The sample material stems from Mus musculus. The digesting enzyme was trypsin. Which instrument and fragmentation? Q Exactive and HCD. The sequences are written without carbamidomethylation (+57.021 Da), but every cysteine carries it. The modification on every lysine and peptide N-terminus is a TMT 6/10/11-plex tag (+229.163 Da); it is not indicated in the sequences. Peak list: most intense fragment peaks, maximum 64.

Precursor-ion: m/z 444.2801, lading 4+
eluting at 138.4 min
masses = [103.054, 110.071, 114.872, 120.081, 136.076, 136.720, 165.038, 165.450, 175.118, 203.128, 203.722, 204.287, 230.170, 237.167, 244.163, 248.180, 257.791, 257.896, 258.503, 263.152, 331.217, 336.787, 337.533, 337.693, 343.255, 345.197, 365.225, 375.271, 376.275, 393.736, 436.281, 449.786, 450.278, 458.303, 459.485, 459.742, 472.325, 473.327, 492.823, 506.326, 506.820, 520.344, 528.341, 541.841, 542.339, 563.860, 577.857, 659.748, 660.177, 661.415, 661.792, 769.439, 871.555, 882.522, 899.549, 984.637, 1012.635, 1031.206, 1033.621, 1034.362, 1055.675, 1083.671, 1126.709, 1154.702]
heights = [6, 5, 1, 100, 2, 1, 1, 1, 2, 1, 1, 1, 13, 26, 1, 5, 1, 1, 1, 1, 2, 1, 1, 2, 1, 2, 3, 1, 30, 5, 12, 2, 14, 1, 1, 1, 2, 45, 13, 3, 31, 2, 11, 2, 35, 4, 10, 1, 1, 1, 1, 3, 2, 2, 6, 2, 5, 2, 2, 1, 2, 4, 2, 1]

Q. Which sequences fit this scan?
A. TRIEGLLAAFPK, confident

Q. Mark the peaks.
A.
mz,ion
120.081,immonium F
473.327,y2
542.339,b8++
506.820,b7++
376.275,y1
237.167,y2++
450.278,b6++
230.170,intact tag
577.857,b9++
899.549,b6
1012.635,b7
393.736,b5++
1083.671,b8
769.439,b5-NH3
365.225,b4++
1055.675,a8
871.555,a6
882.522,b6-NH3
1126.709,a9
984.637,a7
331.217,b1
244.163,b2++
1154.702,b9